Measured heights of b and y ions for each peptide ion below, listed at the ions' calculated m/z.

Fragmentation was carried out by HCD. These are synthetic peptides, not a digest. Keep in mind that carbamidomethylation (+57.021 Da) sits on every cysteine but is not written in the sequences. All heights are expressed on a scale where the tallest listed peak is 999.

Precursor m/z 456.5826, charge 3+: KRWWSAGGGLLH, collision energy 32
156.077 999 y1
248.648 26 y5++
269.161 205 y2
285.203 33 b2
329.185 17 b4++
356.193 40 y8++
372.701 22 b5++
382.245 32 y3
439.266 50 y4
471.283 21 b3
493.751 47 b9++
496.288 108 y5
550.293 35 b10++
553.309 294 y6
620.323 24 y11++
624.346 119 y7
657.362 51 b4
711.378 73 y8
744.394 37 b5
815.431 21 b6
986.495 91 b9

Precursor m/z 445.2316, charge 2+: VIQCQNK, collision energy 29
147.113 712 y1
549.245 547 y4
677.304 999 y5
790.388 271 y6

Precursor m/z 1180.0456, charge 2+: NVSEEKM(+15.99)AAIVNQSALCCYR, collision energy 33
175.119 165 y1
214.119 300 b2
301.151 52 b3
430.193 58 b4
498.213 148 y3
559.236 166 b5
658.244 322 y4
687.331 144 b6
771.328 222 y5
834.366 135 b7
842.365 202 y6
900.931 159 y15++
905.403 117 b8
929.397 316 y7
976.440 184 b9
1057.455 261 y8
1073.490 178 y18++
1089.525 49 b10
1171.498 957 y9
1270.567 999 y10
1383.651 473 y11
1454.688 412 y12
1525.725 370 y13
1672.760 65 y14

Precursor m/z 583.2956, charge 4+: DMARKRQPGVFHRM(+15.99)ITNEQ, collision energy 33
147.076 999 y1
247.075 11 b2
276.119 24 y2
379.708 35 b6++
443.737 39 b7++
475.251 36 b12+++
492.264 15 b8++
527.284 61 b13+++
576.296 74 b14+++
576.958 42 y14+++
602.308 16 b5
613.991 58 b15+++
643.843 41 b11++
647.673 124 b16+++
671.690 43 y16+++
685.688 343 b17+++
695.369 29 y17+++
712.372 27 b12++
728.702 307 b18+++

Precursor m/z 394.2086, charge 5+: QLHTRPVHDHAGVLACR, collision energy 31
175.119 364 y1
242.150 19 b2
335.150 548 y2
362.193 37 b9+++
406.187 999 y3
407.879 40 b10+++
444.559 282 y12+++
450.566 35 b12+++
519.271 214 y4
542.786 38 b9++
611.315 90 b10++
646.834 34 b11++
666.336 36 y12++
675.345 248 b12++
724.879 25 b13++
1084.565 28 b9

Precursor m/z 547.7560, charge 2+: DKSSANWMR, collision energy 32
175.119 310 y1
244.129 292 b2
306.159 54 y2
331.161 94 b3
418.193 19 b4
489.230 20 b5
490.243 126 y8++
492.239 76 y3
606.282 102 y4
677.319 154 y5
764.351 432 y6
851.383 999 y7

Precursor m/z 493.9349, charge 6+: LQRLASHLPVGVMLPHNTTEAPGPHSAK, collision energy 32
147.113 245 y1
242.150 38 b2
270.150 55 y5++
305.182 120 y3
347.188 977 y7++
382.706 192 y8++
403.735 764 b7++
442.241 43 y4
449.553 85 y13+++
460.277 999 b8++
481.904 231 y14+++
508.804 243 b9++
519.599 76 y15+++
539.294 177 y5
558.338 141 b10++
563.279 76 y16+++
586.849 779 b11++
596.315 345 y6
636.383 333 b12++
669.404 125 b6
673.826 110 y13++
693.368 958 y7
701.903 71 b13++
722.352 319 y14++
764.405 162 y8
778.894 54 y15++
806.463 244 b7
844.415 69 y16++
893.448 62 y9
919.547 455 b8
922.460 63 y18++
1095.543 63 y11
1209.586 59 y12

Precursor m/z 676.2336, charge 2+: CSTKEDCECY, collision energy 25
182.081 409 y1
248.070 170 b2
342.112 999 y2
505.681 365 b8++
585.697 638 b9++
721.282 247 b6
881.313 289 b7
1010.355 931 b8
1104.397 162 y8
1170.386 189 b9

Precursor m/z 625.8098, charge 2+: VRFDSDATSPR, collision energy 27
175.119 104 y1
256.177 123 b2
272.172 105 y2
359.204 56 y3
403.245 23 b3
460.251 38 y4
518.272 469 b4
531.289 999 y5
576.276 55 y10++
605.304 53 b5
646.315 54 y6
720.331 931 b6
733.348 471 y7
791.368 32 b7
848.374 124 y8
892.416 75 b8
979.448 226 b9
995.443 384 y9
1076.501 27 b10

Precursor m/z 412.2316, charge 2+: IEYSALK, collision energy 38
147.113 999 y1
243.134 390 b2
260.197 983 y2
331.234 499 y3
418.266 714 y4
564.266 15 b5
581.329 561 y5
710.372 415 y6

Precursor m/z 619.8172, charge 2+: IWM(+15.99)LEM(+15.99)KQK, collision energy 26
147.113 164 y1
275.171 90 y2
300.171 493 b2
403.266 41 y3
447.206 199 b3
470.236 280 y7++
546.764 16 b8++
550.302 145 y4
560.290 47 b4
563.275 999 y8++
679.344 198 y5
689.333 75 b5
792.428 391 y6
836.368 22 b6
939.464 728 y7
964.463 53 b7
1092.522 103 b8
1125.543 43 y8